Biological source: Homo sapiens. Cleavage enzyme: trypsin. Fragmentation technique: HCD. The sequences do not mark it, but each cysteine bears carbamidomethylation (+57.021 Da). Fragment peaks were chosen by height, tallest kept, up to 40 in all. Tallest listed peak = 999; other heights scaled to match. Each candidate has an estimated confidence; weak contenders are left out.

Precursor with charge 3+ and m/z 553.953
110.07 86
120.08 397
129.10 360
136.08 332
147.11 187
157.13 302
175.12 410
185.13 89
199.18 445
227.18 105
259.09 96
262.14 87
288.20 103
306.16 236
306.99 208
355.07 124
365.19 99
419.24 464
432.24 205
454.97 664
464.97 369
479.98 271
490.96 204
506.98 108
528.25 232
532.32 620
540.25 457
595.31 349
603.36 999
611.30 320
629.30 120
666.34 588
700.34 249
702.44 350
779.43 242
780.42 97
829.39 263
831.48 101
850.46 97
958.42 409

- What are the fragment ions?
  175.12	y1 +R
306.16	y2 +M
419.24	y3 +I
532.32	y4 +L
603.36	y5 +A
702.44	y6 +V
831.48	y7 +E
365.19	b4
528.25	b5 +Y
629.30	b6 +T
700.34	b7 +A
829.39	b8 +E
958.42	b9 +E
611.30	b6-18
157.13	AL-28 internal
185.13	AL internal
199.18	LI-28 internal
227.18	LI internal
259.09	EE internal
110.07	Imm-H
136.08	Imm-Y

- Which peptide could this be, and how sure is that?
  HAGVYTAEEVALIMR
Assignment confidence: high
Next best: -

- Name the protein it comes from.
  KAT8 regulatory NSL complex subunit 2 (KANSL2, Q9H9L4), residues 183 to 197.